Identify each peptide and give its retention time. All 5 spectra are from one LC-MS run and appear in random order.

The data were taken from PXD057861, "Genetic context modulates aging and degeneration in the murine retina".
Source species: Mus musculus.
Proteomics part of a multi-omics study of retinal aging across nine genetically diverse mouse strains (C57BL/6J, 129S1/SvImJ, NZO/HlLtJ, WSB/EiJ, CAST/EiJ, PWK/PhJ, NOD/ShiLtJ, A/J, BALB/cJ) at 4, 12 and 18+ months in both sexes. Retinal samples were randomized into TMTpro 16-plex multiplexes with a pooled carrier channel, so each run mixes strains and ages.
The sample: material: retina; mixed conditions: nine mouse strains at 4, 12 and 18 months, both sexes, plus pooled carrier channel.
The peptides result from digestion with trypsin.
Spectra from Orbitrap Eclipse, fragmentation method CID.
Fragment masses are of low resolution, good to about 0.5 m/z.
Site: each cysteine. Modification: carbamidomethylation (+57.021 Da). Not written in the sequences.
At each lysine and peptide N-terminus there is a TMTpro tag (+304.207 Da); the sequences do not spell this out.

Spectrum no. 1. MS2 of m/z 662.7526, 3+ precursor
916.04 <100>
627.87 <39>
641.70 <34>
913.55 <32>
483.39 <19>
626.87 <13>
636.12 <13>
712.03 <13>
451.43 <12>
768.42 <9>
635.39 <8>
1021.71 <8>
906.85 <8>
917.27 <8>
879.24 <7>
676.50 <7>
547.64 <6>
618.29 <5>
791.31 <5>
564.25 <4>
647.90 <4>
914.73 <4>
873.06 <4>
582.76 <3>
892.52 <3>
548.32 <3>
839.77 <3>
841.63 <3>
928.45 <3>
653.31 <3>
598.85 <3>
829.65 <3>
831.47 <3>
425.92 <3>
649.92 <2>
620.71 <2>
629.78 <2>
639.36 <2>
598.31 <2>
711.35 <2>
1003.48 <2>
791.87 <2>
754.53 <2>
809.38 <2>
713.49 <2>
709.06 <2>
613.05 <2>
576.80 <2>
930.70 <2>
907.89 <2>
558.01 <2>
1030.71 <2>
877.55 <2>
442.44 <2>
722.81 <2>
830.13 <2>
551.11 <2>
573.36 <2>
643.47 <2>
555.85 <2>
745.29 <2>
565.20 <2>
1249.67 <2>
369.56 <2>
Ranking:
1. KLDETGVALK (99%)
Fragment assignments: 425.92 b2(2+), 451.43 y1, 483.39 b3(2+), 564.25 y2, 565.20 y2 13C, 598.31 b5(2+), 626.87 b6(2+), 635.39 y3, 676.50 b7(2+), 712.03 b8(2+), 768.42 b9(2+), 892.52 y6, 1021.71 y7, 1249.67 y9
RT: 68.5 min

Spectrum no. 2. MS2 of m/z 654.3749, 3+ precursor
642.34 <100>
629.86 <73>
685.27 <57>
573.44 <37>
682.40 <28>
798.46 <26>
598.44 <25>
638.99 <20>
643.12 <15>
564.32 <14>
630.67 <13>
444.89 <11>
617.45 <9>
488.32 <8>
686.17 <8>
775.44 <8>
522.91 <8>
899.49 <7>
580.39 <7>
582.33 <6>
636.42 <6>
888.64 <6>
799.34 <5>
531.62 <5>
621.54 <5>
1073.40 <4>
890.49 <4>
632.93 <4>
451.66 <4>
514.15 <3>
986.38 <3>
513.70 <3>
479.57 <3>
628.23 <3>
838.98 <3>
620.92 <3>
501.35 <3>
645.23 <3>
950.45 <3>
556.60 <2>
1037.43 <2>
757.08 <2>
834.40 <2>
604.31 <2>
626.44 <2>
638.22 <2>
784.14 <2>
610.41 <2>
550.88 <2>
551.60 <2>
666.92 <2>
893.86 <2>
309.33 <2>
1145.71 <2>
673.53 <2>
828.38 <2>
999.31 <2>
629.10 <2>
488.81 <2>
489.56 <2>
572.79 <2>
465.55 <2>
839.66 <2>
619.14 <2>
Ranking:
1. LLPFLSSTISPYYR (99%)
Fragment assignments: 444.89 b5(2+), 488.32 b6(2+), 501.35 y3, 573.44 b8-18(2+), 580.39 y4-18, 598.44 y4, 610.41 b3-18, 629.86 b9-18(2+), 638.99 b9(2+), 682.40 b10(2+), 685.27 y5, 686.17 y5 13C, 775.44 b4, 798.46 y6, 799.34 y6 13C, 888.64 b5, 899.49 y7, 986.38 y8
RT: 133.9 min

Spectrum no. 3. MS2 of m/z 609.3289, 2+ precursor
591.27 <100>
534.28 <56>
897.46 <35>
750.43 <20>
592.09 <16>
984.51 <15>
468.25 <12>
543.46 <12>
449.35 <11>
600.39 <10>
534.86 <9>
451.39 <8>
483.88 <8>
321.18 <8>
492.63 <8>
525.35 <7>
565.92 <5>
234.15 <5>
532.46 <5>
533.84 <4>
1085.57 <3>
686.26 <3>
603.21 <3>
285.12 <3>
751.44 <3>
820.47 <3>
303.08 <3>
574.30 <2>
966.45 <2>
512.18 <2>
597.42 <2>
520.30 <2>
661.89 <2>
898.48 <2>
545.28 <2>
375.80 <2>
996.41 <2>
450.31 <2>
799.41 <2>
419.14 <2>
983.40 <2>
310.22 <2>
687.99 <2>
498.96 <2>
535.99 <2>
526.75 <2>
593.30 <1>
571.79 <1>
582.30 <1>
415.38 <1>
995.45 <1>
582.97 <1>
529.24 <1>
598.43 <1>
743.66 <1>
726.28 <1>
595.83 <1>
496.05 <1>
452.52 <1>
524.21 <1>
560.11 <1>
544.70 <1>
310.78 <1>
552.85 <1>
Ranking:
1. NIAFFSTN (99%)
Fragment assignments: 234.15 y2, 303.08 y3-18, 321.18 y3, 468.25 y4, 532.46 b2, 600.39 prec-18(2+), 603.21 b3, 686.26 y6, 750.43 b4, 751.44 b4 13C, 897.46 b5, 898.48 b5 13C, 966.45 b6-18, 984.51 b6, 1085.57 b7
RT: 105.3 min

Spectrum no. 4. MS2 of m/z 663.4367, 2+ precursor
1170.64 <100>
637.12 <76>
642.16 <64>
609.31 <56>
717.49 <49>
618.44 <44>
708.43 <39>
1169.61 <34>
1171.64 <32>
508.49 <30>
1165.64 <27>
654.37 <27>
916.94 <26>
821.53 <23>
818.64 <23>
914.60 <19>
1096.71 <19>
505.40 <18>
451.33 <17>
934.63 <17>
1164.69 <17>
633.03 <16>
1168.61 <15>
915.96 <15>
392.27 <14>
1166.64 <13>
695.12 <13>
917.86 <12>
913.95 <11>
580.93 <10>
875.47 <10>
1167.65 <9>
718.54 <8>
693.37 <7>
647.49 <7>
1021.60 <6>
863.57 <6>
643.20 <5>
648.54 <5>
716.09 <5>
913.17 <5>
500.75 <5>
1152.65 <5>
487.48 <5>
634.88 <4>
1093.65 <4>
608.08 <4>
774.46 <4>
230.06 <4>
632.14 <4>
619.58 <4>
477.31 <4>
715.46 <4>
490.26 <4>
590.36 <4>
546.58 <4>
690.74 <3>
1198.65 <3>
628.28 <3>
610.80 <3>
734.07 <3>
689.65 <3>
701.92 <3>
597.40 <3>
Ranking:
1. SLLVTGK (99%)
Fragment assignments: 392.27 b1, 451.33 y1, 477.31 a2, 487.48 b2-18, 490.26 y2-18, 505.40 b2, 508.49 y2, 590.36 a3, 609.31 y3, 618.44 b3, 619.58 b3 13C, 654.37 prec-18(2+), 708.43 y4, 717.49 b4, 718.54 b4 13C, 818.64 b5, 821.53 y5, 875.47 b6, 934.63 y6
RT: 71.8 min

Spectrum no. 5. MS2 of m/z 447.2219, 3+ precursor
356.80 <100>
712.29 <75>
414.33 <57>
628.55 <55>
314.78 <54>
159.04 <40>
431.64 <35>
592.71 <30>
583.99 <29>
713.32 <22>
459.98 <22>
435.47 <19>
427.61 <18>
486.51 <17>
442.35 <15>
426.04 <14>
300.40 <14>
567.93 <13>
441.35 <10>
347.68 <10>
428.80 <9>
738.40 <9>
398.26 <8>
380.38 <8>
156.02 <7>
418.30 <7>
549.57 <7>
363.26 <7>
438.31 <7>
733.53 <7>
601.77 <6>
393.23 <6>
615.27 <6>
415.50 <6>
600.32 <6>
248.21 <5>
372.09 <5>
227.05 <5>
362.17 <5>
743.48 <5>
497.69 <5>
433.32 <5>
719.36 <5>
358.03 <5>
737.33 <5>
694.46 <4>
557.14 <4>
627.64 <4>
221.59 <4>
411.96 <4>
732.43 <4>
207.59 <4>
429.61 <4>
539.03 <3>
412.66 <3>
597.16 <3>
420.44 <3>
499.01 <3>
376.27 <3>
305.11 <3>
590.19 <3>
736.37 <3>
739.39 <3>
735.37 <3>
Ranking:
1. HWPEWGSH (99%)
Fragment assignments: 159.04 Imm-W, 300.40 y3, 314.78 b2(2+), 356.80 y6(2+), 414.33 a1, 442.35 b1, 486.51 y4, 583.99 b7-18(2+), 615.27 y5, 628.55 b2, 712.29 y6, 713.32 y6 13C
RT: 58.6 min